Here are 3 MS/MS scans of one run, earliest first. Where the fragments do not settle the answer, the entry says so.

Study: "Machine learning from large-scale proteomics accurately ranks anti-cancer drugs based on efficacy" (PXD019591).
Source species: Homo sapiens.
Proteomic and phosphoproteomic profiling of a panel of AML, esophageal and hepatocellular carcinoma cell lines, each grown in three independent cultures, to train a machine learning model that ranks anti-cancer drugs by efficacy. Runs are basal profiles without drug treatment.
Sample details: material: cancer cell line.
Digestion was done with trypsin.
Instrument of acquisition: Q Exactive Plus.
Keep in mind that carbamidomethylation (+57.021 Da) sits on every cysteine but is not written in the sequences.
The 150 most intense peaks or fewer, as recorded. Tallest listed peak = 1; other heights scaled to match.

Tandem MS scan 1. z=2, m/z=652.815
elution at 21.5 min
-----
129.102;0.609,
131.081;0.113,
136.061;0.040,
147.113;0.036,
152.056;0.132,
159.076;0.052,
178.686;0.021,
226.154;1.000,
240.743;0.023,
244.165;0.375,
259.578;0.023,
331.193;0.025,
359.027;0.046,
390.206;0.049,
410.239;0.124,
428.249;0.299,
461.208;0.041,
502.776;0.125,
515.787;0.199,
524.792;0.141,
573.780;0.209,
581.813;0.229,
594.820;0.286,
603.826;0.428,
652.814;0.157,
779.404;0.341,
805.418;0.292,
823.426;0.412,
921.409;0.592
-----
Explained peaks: nothing assigned
Matches: no confident match

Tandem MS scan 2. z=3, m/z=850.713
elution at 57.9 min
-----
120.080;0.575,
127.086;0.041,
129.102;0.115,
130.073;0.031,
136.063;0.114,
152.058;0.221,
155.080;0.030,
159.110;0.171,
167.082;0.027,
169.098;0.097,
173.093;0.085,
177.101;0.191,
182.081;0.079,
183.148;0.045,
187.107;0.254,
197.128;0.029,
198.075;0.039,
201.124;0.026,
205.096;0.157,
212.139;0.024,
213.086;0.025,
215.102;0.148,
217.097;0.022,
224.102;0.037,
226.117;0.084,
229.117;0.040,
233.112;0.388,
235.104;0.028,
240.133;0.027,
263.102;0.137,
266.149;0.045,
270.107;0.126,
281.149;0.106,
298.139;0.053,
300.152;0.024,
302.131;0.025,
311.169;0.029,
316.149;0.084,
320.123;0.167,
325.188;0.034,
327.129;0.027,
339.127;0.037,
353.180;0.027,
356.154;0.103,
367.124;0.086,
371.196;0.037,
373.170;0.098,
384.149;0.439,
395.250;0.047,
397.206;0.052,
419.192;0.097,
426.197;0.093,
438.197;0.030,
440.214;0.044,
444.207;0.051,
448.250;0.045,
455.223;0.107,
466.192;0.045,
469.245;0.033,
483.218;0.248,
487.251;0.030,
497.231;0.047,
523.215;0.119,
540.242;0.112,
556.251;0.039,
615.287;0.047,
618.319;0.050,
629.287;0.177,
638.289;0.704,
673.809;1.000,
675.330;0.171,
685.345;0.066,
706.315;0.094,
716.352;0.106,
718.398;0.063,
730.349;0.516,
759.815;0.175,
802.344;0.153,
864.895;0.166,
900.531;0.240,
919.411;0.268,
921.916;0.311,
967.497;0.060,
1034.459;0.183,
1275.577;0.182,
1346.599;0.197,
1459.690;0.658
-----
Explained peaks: nothing assigned
Matches: not identified

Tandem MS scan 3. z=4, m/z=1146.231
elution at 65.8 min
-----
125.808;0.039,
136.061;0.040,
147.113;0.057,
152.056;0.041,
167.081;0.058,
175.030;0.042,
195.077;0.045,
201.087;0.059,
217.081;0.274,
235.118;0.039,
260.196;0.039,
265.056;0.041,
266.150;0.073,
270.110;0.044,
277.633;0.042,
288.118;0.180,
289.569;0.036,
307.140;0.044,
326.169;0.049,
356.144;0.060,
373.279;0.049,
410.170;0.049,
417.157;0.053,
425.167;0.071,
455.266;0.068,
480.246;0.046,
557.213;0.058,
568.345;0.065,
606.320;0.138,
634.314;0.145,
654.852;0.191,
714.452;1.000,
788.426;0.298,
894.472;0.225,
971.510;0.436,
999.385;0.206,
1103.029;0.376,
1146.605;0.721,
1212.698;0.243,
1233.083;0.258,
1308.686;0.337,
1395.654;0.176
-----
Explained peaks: nothing assigned
Matches: no confident match